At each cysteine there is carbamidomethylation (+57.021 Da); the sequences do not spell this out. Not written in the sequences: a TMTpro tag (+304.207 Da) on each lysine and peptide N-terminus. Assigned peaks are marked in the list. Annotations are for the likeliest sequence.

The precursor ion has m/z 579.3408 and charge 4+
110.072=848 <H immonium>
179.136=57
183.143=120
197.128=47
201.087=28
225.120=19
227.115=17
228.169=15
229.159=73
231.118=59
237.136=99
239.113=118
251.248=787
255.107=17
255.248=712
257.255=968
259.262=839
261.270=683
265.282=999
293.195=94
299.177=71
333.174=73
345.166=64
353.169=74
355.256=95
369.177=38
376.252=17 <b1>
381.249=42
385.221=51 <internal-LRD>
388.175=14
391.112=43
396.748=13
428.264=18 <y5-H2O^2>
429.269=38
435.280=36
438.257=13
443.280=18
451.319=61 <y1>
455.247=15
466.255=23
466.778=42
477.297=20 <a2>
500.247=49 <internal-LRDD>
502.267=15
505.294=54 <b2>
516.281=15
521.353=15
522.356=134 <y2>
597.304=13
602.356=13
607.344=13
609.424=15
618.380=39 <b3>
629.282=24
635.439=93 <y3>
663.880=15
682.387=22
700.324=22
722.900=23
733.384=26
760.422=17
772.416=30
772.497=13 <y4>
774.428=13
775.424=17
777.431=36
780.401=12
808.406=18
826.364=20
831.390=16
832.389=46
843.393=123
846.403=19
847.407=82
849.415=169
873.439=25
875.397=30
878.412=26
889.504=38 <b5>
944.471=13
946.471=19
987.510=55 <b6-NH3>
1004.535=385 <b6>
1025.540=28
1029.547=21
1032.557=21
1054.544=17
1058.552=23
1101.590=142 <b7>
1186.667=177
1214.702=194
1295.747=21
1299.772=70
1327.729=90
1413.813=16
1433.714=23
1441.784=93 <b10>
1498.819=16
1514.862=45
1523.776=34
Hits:
* AELRDDPIINTHLAK (99%)
Chemical formula: C90[13C]14H174N24[15N]4O30; Monoisotopic mass: 2313.3302 Da; Share of listed intensity explained: 20%; Bond coverage: 11 of 14

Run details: Species: Cricetulus griseus. Conditions of this sample: run type: fraction series; strain: CHO-K1 GS; material: cells; extract: tryptic peptides, high pH reversed-phase fraction; fraction: fraction 3. The digest was prepared with trypsin. Tandem mass spectra were obtained on timsTOF Pro.